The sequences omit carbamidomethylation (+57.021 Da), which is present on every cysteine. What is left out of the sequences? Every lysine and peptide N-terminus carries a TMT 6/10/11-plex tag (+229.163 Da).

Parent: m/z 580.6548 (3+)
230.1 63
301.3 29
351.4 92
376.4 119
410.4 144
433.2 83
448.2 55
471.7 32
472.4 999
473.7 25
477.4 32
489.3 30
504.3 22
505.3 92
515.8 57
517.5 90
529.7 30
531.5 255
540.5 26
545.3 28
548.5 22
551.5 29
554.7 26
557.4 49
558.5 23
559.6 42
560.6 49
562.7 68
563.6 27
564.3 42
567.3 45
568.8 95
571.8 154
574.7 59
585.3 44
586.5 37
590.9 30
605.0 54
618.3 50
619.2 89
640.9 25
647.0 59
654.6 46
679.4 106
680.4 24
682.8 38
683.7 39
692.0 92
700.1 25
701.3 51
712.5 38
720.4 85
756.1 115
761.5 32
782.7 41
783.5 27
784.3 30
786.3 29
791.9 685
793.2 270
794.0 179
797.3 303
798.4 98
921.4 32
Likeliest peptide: AFHPDLEFVGK, carrying a sodium ion in place of a proton (+21.982 Da) at an undetermined site (prob. 0.90)
Measured neutral mass: 1738.943 Da
Fragment ions: 472.4 y6++, 797.3 b5, 531.5 b7++, 376.4 y1, 679.4 y4, 798.4 b5 13C, 720.4 y10++, 433.2 y2, 448.2 b2, 557.4 a3, 567.3 b3-H2O, 585.3 b3, 529.7 y7++, 301.3 b1, 680.4 y4 13C

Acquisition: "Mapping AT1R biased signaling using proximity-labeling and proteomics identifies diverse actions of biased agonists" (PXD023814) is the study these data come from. The sample was taken from Homo sapiens. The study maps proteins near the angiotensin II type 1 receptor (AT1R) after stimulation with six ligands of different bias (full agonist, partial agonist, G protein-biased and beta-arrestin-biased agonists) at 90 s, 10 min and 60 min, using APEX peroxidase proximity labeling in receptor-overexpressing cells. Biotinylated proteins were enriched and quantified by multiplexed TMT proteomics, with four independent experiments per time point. Conditions of this sample: material: cells (streptavidin-enriched proximity-labeled proteins); genotype: doxycycline-inducible AT1R-APEX overexpression; extract: biotin-streptavidin enrichment; method: TMT multiplexed labeling, Orbitrap. Cleavage enzyme: trypsin. Ion dissociation was performed by CID. Expect fragment mass errors of up to 0.5 m/z.